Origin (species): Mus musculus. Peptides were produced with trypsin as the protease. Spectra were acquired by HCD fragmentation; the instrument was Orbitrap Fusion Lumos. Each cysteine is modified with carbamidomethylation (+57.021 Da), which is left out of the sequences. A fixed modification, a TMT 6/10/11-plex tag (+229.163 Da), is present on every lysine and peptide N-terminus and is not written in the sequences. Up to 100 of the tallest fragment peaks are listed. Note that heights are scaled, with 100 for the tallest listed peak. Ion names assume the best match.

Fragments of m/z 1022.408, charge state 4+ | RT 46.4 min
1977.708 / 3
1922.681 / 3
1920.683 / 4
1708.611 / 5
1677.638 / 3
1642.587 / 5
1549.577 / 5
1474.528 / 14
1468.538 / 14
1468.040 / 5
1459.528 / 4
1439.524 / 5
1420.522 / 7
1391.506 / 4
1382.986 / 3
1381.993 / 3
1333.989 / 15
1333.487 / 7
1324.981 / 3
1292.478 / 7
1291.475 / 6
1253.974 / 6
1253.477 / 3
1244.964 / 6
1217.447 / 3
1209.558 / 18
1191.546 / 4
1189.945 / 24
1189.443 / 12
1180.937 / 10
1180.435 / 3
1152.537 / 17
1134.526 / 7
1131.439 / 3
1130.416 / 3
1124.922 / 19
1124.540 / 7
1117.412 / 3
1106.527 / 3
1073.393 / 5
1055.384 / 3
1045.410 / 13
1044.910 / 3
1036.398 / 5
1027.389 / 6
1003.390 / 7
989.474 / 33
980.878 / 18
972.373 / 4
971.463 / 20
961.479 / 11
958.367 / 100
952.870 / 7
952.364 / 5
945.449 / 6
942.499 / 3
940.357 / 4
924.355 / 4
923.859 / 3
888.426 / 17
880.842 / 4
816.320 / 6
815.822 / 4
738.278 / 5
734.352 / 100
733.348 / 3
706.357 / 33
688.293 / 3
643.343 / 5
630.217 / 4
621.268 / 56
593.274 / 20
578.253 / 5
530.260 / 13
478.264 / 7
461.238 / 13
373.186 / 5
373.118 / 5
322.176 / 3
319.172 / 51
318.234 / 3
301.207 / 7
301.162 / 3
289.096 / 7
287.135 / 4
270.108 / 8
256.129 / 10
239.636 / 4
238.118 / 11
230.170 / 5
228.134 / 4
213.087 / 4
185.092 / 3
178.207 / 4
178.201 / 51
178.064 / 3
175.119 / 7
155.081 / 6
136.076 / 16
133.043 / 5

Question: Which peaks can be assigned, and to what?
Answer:
175.119 y1
319.172 y3
578.253 y6
738.278 y7
958.367 y9
1073.393 y10
1130.416 y11
1217.447 y12
1474.528 y14
815.822 y15(2+)
923.859 y17(2+)
952.364 y18(2+)
980.878 y19(2+)
1044.910 y20(2+)
1124.922 y21(2+)
1189.443 y22(2+)
1253.477 y23(2+)
1333.487 y24(2+)
1439.524 y26(2+)
1468.040 y27(2+)
1549.577 y28(2+)
301.207 b1
461.238 b2
621.268 b3
734.352 b4
888.426 b6
989.474 b7
1152.537 b8
1209.558 b9
301.162 y3-H2O
940.357 y9-H2O
1055.384 y10-H2O
972.373 y19-NH3(2+)
1036.398 y20-NH3(2+)
1180.435 y22-H2O(2+)
1180.937 y22-NH3(2+)
1244.964 y23-NH3(2+)
1324.981 y24-NH3(2+)
1381.993 y25-H2O(2+)
1459.528 y27-NH3(2+)
971.463 b7-H2O
1134.526 b8-H2O
1191.546 b9-H2O
593.274 a3
706.357 a4
961.479 a7
1124.540 a8
155.081 int PG
185.092 int PD-CO
213.087 int PD
238.118 int PGT-H2O
256.129 int PGT
270.108 int GPD
289.096 int CQ
373.118 int PDC
630.217 int PDCQE
133.043 C(cam) immonium
136.076 Y immonium
230.170 whole tag
816.320 y15(2+) M+1
924.355 y17(2+) M+1
952.870 y18(2+) M+1
1189.945 y22(2+) M+1
1253.974 y23(2+) M+1
1333.989 y24(2+) M+1
1468.538 y27(2+) M+1

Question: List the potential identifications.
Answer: ACCLPGTYGPDCQECQGGSERPCSGN(deam)GYCSGDGSR
Match confidence: 0.99

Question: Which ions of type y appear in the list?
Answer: y1, y3, y6, y7, y9, y10, y11, y12, y14, y15, y17, y18, y19, y20, y21, y22, y23, y24, y26, y27 and y28.

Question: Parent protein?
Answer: Protein disulfide isomerase Creld2 (Creld2, Q9CYA0), residues 124 to 158.